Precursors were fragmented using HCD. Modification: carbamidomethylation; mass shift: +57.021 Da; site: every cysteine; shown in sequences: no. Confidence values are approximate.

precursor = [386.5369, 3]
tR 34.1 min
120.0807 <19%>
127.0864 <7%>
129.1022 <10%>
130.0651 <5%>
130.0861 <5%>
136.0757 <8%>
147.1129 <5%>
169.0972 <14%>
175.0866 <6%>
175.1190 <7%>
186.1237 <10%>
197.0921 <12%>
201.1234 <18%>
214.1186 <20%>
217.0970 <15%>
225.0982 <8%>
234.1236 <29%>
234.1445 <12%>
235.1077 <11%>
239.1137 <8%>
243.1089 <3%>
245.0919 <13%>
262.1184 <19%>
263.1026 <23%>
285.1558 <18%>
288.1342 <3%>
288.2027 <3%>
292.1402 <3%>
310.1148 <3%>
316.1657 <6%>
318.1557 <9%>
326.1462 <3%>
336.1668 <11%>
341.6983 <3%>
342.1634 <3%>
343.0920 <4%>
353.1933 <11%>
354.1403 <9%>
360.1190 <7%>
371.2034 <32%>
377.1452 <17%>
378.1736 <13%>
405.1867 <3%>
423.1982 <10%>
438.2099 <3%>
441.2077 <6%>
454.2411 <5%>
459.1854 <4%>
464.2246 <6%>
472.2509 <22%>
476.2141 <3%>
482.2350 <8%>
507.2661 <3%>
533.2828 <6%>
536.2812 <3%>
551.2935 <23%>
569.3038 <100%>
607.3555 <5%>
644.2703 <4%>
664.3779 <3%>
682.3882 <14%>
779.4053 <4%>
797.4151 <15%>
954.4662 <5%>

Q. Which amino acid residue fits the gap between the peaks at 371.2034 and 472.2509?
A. The separation is 101.0475, consistent with threonine (T) at residue mass 101.0477.

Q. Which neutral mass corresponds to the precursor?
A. Taking the proton mass 1.00728 off the m/z and then multiplying by 3 gives 1156.589 Da.

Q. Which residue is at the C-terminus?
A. K, that is, lysine.

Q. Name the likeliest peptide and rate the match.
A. VNFDIPTHSK
Est. probability: 0.99

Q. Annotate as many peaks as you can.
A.
120.0807,imm. F
129.1022,y1-H2O
130.0861,y1-NH3
147.1129,y1
186.1237,a2
197.0921,b2-NH3
214.1186,b2
225.0982,int HS
234.1236,int NF-CO
234.1445,y2
235.1077,int FD-CO
239.1137,int TH
262.1184,int NF
263.1026,int FD
285.1558,y5++
318.1557,int PTH-H2O
326.1462,int THS
336.1668,int PTH
341.6983,y6++
353.1933,y3-H2O
371.2034,y3
377.1452,int NFD
423.1982,int PTHS
454.2411,y4-H2O
459.1854,b4-NH3
472.2509,y4
476.2141,b4
551.2935,y5-H2O
569.3038,y5
664.3779,y6-H2O
682.3882,y6
779.4053,y7-H2O
797.4151,y7

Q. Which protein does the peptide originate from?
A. Probable ATP-dependent RNA helicase DDX47 (DDX47, Q9H0S4), residues 336 to 345.

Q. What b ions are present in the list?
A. b2 and b4.

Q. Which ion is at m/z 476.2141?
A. That peak, m/z 476.2141, is b4: the first 4 residues (VNFD), charge 1+.